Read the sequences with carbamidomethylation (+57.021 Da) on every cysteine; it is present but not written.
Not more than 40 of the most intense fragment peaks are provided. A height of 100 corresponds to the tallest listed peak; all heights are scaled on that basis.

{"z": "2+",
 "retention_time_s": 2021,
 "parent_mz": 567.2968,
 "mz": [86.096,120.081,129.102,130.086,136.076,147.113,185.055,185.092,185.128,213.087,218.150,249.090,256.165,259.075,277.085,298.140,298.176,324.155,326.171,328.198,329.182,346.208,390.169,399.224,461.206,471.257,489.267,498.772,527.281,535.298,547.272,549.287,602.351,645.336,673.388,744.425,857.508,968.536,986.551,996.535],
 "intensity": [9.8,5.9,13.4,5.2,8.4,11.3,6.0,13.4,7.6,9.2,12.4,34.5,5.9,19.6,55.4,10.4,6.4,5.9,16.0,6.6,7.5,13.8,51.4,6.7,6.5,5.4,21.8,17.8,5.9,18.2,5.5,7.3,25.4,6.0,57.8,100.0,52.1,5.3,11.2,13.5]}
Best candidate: M(ox)ELAALE(me)QAK
Confidence: 90%
Formula: C48H84N12O17S; Mass error: -0.7 ppm; Intensity explained: 84%; Residues whose order the peaks leave open: none
Ion assignments: 86.10 [Imm-L/I] | 129.10 [y1-H2O] | 130.09 [y1-NH3] | 147.11 [y1] | 185.13 [LA internal] | 213.09 [b2-CH4SO] | 218.15 [y2] | 249.09 [a2] | 256.17 [LAA internal] | 259.08 [b2-H2O] | 277.09 [b2] | 326.17 [b3-CH4SO] | 328.20 [y3-H2O] | 329.18 [y3-NH3] | 346.21 [y3] | 390.17 [b3] | 399.22 [AALE(me) internal] | 461.21 [b4] | 471.26 [y4-H2O] | 489.27 [y4] | 535.30 [p-CH4SO++] | 602.35 [y5] | 673.39 [y6] | 744.43 [y7] | 857.51 [y8] | 968.54 [y9-H2O] | 986.55 [y9]

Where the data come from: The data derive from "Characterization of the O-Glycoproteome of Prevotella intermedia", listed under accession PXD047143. Organism(s): Prevotella intermedia ATCC 25611 = DSM 20706. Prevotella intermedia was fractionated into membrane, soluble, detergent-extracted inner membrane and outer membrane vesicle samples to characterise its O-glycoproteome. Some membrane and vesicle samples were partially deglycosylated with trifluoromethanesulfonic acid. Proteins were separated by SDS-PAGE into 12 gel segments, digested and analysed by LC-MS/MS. Conditions of this sample: strain: ATCC 25611. Digested with trypsin. MS instrument: Orbitrap Fusion Lumos.